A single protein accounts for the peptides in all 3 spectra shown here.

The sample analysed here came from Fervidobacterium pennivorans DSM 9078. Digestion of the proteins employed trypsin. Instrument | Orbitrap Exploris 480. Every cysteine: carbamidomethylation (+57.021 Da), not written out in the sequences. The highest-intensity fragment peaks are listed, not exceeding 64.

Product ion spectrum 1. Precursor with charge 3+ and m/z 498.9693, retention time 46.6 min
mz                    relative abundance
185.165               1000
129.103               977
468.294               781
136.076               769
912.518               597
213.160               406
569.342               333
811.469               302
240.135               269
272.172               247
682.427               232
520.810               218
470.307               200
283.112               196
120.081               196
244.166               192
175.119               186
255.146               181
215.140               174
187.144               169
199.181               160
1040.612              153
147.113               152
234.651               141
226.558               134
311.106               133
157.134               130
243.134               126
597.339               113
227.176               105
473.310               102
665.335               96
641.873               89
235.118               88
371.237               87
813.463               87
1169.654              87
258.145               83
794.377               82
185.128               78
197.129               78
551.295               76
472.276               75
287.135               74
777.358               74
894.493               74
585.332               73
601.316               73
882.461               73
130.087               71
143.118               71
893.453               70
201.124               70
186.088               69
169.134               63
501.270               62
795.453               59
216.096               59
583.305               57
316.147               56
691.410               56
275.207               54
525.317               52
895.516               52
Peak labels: 185.165 (a2), 468.294 (y4), 912.518 (y8), 213.160 (b2), 569.342 (y5), 811.469 (y7), 240.135 (internal EK-H2O), 272.172 (y2), 682.427 (y6), 520.810 (y9++), 175.119 (y1), 255.146 (y2-NH3), 215.140 (internal IT), 187.144 (internal IT-CO), 1040.612 (y9), 234.651 (y4++), 243.134 (internal IE), 641.873 (y11++), 371.237 (y3), 1169.654 (y10), 258.145 (internal EK), 197.129 (internal PV), 472.276 (internal IEKT), 585.332 (y10++), 169.134 (internal PV-CO), 691.410 (y12++)
Proposed peptide: IVIEKTEITPVPR - 99%

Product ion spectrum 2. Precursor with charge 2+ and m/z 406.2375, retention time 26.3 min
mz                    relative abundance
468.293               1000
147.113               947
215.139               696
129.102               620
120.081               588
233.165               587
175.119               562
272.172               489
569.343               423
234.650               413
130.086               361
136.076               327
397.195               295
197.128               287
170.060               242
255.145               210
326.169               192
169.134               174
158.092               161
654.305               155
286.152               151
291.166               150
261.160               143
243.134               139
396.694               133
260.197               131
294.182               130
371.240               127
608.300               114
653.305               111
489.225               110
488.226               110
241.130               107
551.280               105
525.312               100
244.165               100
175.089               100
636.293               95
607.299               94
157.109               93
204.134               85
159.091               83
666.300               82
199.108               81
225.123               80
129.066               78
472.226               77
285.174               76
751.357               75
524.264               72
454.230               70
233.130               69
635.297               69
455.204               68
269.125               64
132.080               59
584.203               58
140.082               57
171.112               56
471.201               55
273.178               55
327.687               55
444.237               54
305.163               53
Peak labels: 468.293 (y4), 215.139 (a2), 175.119 (y1), 272.172 (y2), 569.343 (y5), 234.650 (y4++), 255.145 (y2-NH3), 326.169 (b3-H2O), 158.092 (y1-NH3), 243.134 (b2), 294.182 (internal PVP), 371.240 (y3), 157.109 (y1-H2O), 225.123 (b2-H2O), 285.174 (y5++)
Proposed peptide: EITPVPR - 98%

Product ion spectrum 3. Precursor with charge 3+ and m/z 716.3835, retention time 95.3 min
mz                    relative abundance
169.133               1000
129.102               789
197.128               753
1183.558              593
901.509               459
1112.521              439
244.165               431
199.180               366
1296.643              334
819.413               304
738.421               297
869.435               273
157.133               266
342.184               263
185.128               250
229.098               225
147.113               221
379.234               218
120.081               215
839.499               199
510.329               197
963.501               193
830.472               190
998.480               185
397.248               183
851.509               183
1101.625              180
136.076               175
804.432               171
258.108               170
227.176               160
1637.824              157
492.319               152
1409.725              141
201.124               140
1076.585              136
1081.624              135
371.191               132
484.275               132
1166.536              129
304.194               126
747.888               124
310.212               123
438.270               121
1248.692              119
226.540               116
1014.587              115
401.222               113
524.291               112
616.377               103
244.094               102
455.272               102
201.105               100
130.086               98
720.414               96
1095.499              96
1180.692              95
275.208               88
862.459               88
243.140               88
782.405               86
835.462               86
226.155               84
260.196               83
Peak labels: 169.133 (a2), 129.102 (y1-H2O), 197.128 (b2), 1183.558 (y10), 1112.521 (y9), 199.180 (internal LL-CO), 1296.643 (y11), 819.413 (y14++), 738.421 (b7), 869.435 (y7), 157.133 (internal LA-CO), 342.184 (internal LPM), 185.128 (internal LA), 229.098 (internal PM), 147.113 (y1), 379.234 (b4-H2O), 510.329 (b5), 998.480 (y8), 397.248 (b4), 851.509 (b8), 136.076 (immonium Y), 227.176 (internal LL), 1637.824 (y14), 492.319 (b5-H2O), 1409.725 (y12), 201.124 (internal IS), 1166.536 (y10-NH3), 310.212 (b3), 438.270 (y3), 244.094 (internal NE), 455.272 (internal LPML), 201.105 (internal PM-CO), 130.086 (y1-NH3), 720.414 (b7-H2O), 1095.499 (y9-NH3), 275.208 (y2), 782.405 (y6)
Proposed peptide: PVISLPMLLANESNTEYKK - 99%

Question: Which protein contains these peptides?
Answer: Chemotaxis signal transduction protein (Ferpe_0478, H9UAS4).

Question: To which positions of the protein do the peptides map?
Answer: IVIEKTEITPVPR (37-49), EITPVPR (43-49), PVISLPMLLANESNTEYKK (66-84).

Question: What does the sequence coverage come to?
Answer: Together they cover 32 out of 156 residues (21%).